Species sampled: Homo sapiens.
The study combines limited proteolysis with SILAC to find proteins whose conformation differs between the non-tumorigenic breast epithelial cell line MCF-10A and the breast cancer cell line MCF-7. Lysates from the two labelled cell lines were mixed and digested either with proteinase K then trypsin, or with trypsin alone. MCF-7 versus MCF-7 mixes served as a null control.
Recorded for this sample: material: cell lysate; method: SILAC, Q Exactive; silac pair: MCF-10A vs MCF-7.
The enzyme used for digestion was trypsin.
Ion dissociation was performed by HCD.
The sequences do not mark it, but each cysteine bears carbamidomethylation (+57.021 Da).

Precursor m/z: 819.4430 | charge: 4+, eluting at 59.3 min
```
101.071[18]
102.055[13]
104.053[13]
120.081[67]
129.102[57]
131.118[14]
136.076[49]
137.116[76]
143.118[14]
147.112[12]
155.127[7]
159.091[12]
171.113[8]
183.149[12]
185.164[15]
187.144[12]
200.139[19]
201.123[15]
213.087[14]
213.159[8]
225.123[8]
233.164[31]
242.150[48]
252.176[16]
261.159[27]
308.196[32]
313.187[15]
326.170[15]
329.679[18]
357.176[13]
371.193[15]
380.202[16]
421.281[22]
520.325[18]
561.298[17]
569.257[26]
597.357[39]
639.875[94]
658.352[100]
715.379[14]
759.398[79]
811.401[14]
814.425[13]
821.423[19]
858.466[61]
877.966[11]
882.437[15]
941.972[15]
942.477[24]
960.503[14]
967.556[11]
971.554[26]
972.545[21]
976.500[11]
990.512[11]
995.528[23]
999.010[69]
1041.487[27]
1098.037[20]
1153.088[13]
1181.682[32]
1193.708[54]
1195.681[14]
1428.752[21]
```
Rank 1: LQEVFGHAIKAAYPDLENPPLLVTPSQQAK
Reliability: 0.99
Could also be: none
Modifications: none; Formula: C150H236N38O44; Calculated monoisotopic mass: 3273.7398 Da; Error: +1.0 ppm; Backbone bonds with an ion: 15 of 29; Precursor neutral mass: 3273.743 Da; Residues whose order the peaks leave open: L1-Q2, V4-H7, K10-Y13, P14-E17, P20-L21, S26-A29
Explained peaks:
* 147.112 = y(1)
* 561.298 = y(5)
* 658.352 = y(6)
* 329.679 = y(6)^2
* 759.398 = y(7)
* 380.202 = y(7)^2
* 858.466 = y(8)
* 971.554 = y(9)
* 1181.682 = y(11)
* 639.875 = y(12)^2
* 242.150 = b(2)
* 371.193 = b(3)
* 811.401 = b(7)
* 882.437 = b(8)
* 995.528 = b(9)
* 1428.752 = b(13)
* 941.972 = b(17)^2
* 999.010 = b(18)^2
* 129.102 = y(1)-18
* 200.139 = y(2)-18
* 201.123 = y(2)-17
* 225.123 = b(2)-17
* 185.164 = LV-28 internal
* 213.087 = PD internal
* 213.159 = LV internal
* 308.196 = PPL internal
* 326.170 = PDL internal
* 357.176 = QEV internal
* 421.281 = PPLL internal
* 569.257 = PDLEN internal
* 101.071 = imm. Q
* 102.055 = imm. E
* 120.081 = imm. F
* 136.076 = imm. Y
* 942.477 = b(17)^2 isotope